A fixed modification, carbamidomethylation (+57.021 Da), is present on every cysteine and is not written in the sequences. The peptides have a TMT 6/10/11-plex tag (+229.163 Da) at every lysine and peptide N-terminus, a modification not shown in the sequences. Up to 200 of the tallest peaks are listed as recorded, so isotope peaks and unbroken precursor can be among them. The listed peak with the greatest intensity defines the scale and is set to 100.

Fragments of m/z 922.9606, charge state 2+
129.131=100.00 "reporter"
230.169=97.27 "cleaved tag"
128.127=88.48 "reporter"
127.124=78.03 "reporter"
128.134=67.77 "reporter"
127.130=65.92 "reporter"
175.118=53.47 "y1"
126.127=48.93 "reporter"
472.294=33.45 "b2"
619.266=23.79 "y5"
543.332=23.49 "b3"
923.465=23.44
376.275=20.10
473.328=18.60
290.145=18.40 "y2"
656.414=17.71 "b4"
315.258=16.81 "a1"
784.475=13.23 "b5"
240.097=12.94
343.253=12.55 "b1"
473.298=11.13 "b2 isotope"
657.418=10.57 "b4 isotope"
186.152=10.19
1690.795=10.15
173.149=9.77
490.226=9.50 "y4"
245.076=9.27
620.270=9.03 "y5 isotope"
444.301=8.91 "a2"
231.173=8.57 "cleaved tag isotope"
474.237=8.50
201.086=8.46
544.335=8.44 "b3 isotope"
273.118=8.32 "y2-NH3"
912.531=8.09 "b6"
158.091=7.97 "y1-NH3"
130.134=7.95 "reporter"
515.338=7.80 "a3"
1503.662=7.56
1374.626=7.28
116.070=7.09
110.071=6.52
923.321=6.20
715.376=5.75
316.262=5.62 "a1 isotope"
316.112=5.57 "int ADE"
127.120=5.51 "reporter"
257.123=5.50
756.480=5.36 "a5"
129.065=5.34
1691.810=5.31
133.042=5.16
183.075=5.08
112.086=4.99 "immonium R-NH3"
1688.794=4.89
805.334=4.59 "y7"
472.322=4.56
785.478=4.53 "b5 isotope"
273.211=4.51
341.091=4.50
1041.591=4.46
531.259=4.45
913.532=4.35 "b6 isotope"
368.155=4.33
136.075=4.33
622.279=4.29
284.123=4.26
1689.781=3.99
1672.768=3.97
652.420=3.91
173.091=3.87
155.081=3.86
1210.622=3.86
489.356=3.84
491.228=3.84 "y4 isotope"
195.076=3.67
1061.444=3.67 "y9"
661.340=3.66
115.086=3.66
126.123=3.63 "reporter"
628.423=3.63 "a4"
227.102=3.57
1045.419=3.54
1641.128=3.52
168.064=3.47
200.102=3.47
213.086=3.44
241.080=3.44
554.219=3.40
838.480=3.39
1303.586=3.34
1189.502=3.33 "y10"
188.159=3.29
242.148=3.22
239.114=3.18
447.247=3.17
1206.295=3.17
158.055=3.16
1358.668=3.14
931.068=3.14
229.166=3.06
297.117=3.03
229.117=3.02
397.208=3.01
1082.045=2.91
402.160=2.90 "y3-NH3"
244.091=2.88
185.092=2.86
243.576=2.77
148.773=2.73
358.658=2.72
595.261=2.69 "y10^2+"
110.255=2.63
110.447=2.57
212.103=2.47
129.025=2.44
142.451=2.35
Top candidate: IQ[Deamidated]ALQQQADEAEDR (prob. 99%)
Mods: deamidation on Q2; Molecular formula: C73[13C]4H126N21[15N]O30; Calculated monoisotopic mass: 1843.9115 Da; Error: -2.6 ppm; Bonds covered: 11 of 13; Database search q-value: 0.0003; Neutral mass: 1843.907 Da

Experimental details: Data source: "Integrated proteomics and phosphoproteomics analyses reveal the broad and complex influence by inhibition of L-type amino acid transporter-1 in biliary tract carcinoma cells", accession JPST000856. The sample was obtained from Homo sapiens. The sample: strain: HuCCT1; material: biliary tract cancer cells; extract: whole proteome. The sample was digested using trypsin. The peptides were measured on Q Exactive.